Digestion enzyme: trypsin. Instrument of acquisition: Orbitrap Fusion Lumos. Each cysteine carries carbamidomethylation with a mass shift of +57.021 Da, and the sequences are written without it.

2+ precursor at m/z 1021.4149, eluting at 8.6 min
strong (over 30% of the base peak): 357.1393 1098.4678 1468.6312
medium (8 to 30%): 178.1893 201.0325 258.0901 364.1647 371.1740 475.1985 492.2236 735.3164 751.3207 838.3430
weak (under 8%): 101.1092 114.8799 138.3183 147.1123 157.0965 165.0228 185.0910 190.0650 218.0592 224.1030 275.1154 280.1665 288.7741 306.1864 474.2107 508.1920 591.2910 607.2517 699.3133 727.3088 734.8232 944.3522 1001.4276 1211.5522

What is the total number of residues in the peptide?
Peptide length = 18 residues.

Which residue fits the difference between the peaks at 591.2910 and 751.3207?
Gap: 160.0297 | Match: cysteine (C) with carbamidomethylation | Residue mass: 160.0306

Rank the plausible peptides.
GCPSGDPCLPYSCVQGCK
Probability: 0.99

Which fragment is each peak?
y1 = 147.1123, int PS-CO = 157.0965, int PS = 185.0910, a2 = 190.0650, b2 = 218.0592, int CP = 258.0901, int PSGD = 357.1393, y3 = 364.1647, int PCL = 371.1740, y4-H2O = 474.2107, y4-NH3 = 475.1985, y4 = 492.2236, y5 = 591.2910, int PYSCV = 607.2517, y12²⁺ = 734.8232, int PYSCVQ = 735.3164, y6 = 751.3207, b9 = 944.3522, y9 = 1098.4678, y10 = 1211.5522, y12 = 1468.6312

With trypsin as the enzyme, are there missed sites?
No missed cleavages.

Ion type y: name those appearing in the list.
y1, y3, y4, y5, y6, y9, y10 and y12.

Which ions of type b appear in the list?
b2 and b9.